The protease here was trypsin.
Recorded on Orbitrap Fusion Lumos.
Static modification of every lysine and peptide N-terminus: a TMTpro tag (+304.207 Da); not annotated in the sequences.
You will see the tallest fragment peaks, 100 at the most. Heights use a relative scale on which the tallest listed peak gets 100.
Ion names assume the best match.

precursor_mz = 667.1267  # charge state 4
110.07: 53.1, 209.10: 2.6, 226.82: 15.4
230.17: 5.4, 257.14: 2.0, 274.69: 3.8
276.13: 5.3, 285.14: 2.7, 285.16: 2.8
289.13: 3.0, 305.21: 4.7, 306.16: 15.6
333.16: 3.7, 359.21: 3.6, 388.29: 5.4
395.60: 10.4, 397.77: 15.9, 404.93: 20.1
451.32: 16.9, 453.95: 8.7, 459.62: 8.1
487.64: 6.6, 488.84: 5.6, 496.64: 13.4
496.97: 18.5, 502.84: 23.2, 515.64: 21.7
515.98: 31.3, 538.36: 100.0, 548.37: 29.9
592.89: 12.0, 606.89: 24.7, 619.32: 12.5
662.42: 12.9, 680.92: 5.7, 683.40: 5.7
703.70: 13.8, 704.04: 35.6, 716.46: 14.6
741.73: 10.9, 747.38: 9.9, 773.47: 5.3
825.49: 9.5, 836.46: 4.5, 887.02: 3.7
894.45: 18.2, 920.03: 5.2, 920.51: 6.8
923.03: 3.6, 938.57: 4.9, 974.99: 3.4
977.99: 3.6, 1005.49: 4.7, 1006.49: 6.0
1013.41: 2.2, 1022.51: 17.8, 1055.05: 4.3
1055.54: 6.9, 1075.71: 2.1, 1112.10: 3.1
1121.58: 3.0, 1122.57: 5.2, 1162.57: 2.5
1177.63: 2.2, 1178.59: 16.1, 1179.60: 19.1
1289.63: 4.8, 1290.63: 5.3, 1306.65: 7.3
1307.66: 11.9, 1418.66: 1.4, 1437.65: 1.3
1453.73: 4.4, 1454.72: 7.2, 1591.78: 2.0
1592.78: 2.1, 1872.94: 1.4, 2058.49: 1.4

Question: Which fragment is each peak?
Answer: 306.16 y2 +MR, 619.32 y5 +LAE, 747.38 y6 +Q, 894.45 y7 +F, 1022.51 y8 +Q, 1121.58 y9 +V, 1178.59 y10 +G, 1306.65 y11 +Q, 1453.73 y12 +F, 397.77 b2^2 +GK, 502.84 b4^2 +PI, 1075.71 b5 +A, 538.36 b5^2, 606.89 b6^2 +H, 404.93 b6^3, 453.95 b7^3 +F, 496.64 b8^3 +Q, 515.64 b9^3 +G, 289.13 y2-NH3, 1005.49 y8-NH3, 1289.63 y11-NH3, 209.10 int. AH, 257.14 int. HF-CO, 276.13 int. FQ, 285.14 int. HF, 285.16 int. QGV, 333.16 int. FQG, 110.07 Imm-H, 305.21 cleaved tag, 496.97 b8^3 isotope, 515.98 b9^3 isotope, 1179.60 y10 isotope, 1290.63 y11-NH3 isotope, 1454.72 y12 isotope

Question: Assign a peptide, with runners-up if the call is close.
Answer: GKPIAHFQGVQFQLAEMR
Confidence: 99%

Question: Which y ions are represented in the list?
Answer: y2, y5, y6, y7, y8, y9, y10, y11 and y12.

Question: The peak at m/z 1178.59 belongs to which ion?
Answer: m/z 1178.59 is assigned as y10, that is, the last 10 residues (GVQFQLAEMR), charge 1+.